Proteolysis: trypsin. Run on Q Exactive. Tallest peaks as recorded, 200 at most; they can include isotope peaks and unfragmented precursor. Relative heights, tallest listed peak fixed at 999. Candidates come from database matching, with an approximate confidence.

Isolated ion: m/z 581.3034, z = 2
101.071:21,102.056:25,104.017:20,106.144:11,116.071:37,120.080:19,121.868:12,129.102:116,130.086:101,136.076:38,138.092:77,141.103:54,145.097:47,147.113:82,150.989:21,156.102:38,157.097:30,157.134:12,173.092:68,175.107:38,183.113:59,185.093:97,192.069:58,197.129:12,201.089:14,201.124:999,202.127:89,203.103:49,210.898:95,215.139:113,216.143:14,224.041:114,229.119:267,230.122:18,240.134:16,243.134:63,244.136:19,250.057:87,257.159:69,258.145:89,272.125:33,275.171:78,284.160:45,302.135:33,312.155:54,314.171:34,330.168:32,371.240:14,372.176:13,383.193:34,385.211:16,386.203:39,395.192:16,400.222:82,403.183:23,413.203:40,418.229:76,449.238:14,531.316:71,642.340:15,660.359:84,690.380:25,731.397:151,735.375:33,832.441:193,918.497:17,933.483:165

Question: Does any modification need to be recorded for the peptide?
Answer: Yes, report methylation on E8.

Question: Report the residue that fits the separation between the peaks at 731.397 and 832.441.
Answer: The step is 101.044; threonine (T) has residue mass 101.048 and matches it.

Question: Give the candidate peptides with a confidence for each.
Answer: DLTTAEIE(me)QK (0.90)

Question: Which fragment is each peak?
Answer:
101.071 → imm(Q)
102.056 → imm(E)
129.102 → y1-H2O
130.086 → y1-NH3
145.097 → internal TA-CO
147.113 → y1
173.092 → internal TA
175.107 → internal TT-CO
185.093 → internal TT-H2O
197.129 → internal LT-H2O
201.089 → internal AE
201.124 → a2
202.127 → a2 isotope
203.103 → internal TT
215.139 → internal LT
216.143 → internal LT isotope
229.119 → b2
230.122 → b2 isotope
243.134 → internal EI
244.136 → internal EI isotope
258.145 → y2-NH3
272.125 → internal E(me)Q
275.171 → y2
302.135 → internal TAE
312.155 → b3-H2O
314.171 → internal AEI
330.168 → b3
385.211 → internal IE(me)Q
400.222 → y3-H2O
403.183 → internal TTAE
413.203 → b4-H2O
418.229 → y3
531.316 → y4
642.340 → y5-H2O
660.359 → y5
731.397 → y6
832.441 → y7
933.483 → y8